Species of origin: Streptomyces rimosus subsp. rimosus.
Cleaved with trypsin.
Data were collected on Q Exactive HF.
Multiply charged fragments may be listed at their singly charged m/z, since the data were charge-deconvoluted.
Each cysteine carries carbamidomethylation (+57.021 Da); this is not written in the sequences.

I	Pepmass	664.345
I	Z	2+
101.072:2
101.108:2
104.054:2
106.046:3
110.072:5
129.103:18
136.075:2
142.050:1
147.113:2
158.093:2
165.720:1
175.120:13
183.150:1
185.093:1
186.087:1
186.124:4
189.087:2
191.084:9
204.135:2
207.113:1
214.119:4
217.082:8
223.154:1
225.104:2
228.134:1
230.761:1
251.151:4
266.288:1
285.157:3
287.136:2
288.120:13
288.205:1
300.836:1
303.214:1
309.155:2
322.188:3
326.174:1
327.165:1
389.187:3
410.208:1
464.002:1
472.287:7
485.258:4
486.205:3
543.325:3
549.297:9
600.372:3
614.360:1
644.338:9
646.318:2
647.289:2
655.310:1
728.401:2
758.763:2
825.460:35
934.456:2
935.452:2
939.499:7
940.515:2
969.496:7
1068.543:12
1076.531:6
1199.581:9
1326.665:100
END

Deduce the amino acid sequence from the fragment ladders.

The neutral mass is 1326.675 Da for the 2+ precursor at m/z 664.345.

Take water plus a proton (19.018) as the start and read the y series from the C-terminus:
y1 175.120: +156.102 = R
y2 288.205: +113.085 = L/I
y4 472.287: +184.082 = a gap that may be P + S (this step gives no order)
y5 543.325: +71.038 = A
y6 614.360: +71.035 = A
y7 728.401: +114.041 = N
y8 825.460: +97.059 = P
y9 939.499: +114.039 = N
y10 1068.543: +129.044 = E
y11 1199.581: +131.038 = M
End of the y ladder to MH+: 128.10 = K

Partial sequence: KMENPNAA[184.082]LR. I and L are not distinguished.

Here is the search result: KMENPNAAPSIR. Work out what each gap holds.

Gap 184.082 -> PS (184.085)
Peptide mass: 1326.671 Da (calculated).

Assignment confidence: very strong, 99%
Fragment assignments: 825.460 = y8, 175.120 = y1, 1068.543 = y10, 1199.581 = y11, 939.499 = y9, 472.287 = y4, 389.187 = b3, 543.325 = y5, 486.205 = b4-17, 104.054 = imm. M, 158.093 = y1-17, 728.401 = y7, 935.452 = b9-18, 101.108 = a1, 614.360 = y6, 288.205 = y2, 327.165 = AAPS internal